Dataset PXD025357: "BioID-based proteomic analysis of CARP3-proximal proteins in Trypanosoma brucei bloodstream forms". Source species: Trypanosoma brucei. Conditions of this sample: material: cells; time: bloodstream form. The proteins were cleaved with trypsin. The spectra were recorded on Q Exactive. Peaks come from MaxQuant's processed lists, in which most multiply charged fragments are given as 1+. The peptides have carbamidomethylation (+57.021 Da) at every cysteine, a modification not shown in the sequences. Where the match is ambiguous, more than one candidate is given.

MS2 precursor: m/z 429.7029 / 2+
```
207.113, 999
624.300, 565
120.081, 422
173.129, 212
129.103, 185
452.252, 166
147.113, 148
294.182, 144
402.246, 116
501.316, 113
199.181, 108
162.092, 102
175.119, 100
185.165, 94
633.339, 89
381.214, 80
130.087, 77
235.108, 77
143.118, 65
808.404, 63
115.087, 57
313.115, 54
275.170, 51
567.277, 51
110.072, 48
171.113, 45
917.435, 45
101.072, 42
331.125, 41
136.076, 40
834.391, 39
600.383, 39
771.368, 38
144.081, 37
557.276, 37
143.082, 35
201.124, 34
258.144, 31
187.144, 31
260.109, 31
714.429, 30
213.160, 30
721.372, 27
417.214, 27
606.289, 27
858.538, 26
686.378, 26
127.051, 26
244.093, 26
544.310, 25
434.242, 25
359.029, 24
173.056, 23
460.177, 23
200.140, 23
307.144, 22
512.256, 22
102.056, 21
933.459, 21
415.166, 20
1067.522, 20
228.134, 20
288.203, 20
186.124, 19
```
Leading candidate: SFGDASFK
How sure: very strong, 99%
Other candidates: none
Molecular formula: C39H55N9O13
Calculated mass: 857.3919 Da
Precursor mass error: -0.8 ppm
Matched intensity: 58%
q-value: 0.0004
Protein's organism: Trypanosoma brucei
Neutral mass: 857.391 Da
Annotated peaks: a2 (207.113), y6 (624.300), F immonium (120.081), y1-H2O (129.103), y4 (452.252), y1 (147.113), y2 (294.182), y3 (381.214), y1-NH3 (130.087), b2 (235.108), y5 (567.277), int(GDAS) (331.125), y7 (771.368), y6-H2O (606.289), int(GDA) (244.093), y4-H2O (434.242), int(GD) (173.056)